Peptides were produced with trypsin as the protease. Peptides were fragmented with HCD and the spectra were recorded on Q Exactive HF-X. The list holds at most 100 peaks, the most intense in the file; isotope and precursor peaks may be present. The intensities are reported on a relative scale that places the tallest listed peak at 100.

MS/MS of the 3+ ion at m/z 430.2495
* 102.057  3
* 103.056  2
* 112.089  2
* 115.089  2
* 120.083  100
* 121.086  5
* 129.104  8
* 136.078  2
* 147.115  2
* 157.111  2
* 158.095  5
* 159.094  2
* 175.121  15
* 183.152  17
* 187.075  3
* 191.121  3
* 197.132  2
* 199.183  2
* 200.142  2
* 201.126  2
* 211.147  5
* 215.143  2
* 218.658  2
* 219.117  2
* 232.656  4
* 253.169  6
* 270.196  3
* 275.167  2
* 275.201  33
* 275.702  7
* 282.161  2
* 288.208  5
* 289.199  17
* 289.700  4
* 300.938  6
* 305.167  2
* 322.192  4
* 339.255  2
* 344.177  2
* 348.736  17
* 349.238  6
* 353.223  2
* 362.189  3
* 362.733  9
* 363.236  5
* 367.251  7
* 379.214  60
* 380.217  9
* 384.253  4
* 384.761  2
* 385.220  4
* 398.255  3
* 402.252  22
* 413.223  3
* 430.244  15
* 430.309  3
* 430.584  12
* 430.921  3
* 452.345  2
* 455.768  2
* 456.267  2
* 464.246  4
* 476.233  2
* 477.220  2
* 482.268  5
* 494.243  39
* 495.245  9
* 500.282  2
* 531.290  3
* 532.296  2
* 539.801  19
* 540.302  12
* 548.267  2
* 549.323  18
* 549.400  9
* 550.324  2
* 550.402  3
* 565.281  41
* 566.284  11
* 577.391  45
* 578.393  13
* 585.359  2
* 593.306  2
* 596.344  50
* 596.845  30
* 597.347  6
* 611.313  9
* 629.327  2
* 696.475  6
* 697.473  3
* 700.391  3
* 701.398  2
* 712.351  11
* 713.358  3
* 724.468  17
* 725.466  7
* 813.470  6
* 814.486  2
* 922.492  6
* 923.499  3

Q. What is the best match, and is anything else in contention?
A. PIRPLFADGFR
How sure: 99%
Runners-up: n/a

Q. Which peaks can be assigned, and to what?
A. 120.08 F immonium, 379.21 y3, 596.34 y10 2+, 577.39 b5, 565.28 y5, 494.24 y4, 596.85 y10 2+ isotope, 539.80 y9 2+, 183.15 a2, 289.20 b5 2+, 724.47 b6, 175.12 y1, 578.39 b5 isotope, 540.30 y9 2+ isotope, 712.35 y6, 566.28 y5 isotope, 362.73 b6 2+, 380.22 y3 isotope, 495.25 y4 isotope, 367.25 b3, 725.47 b6 isotope, 597.35 y10 2+ 2nd isotope, 922.49 y8, 211.15 b2, 121.09 F immonium isotope, 363.24 b6 2+ isotope, 158.10 y1-NH3, 289.70 b5 2+ isotope, 232.66 b4 2+, 322.19 y2, 713.36 y6 isotope, 191.12 int FA-CO, 531.29 y9-NH3 2+, 398.26 b7 2+, 270.20 int IR, 923.50 y8 isotope, 413.22 y7 2+, 362.19 y3-NH3, 187.08 int AD, 112.09 R-NH3 immonium, 339.26 a3, 476.23 y4-H2O, 477.22 y4-NH3, 157.11 y1-H2O, 455.77 b8 2+, 456.27 b8 2+ isotope, 305.17 y2-NH3, 219.12 int FA

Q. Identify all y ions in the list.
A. y1, y2, y3, y4, y5, y6, y7, y8, y9 and y10.

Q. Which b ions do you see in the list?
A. b2, b3, b4, b5, b6, b7 and b8.

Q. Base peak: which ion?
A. The ion at m/z 120.083 is F immonium, corresponding to the immonium ion of phenylalanine.

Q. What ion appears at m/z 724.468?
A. m/z 724.468 = b6; the first 6 residues (PIRPLF), charge 1+.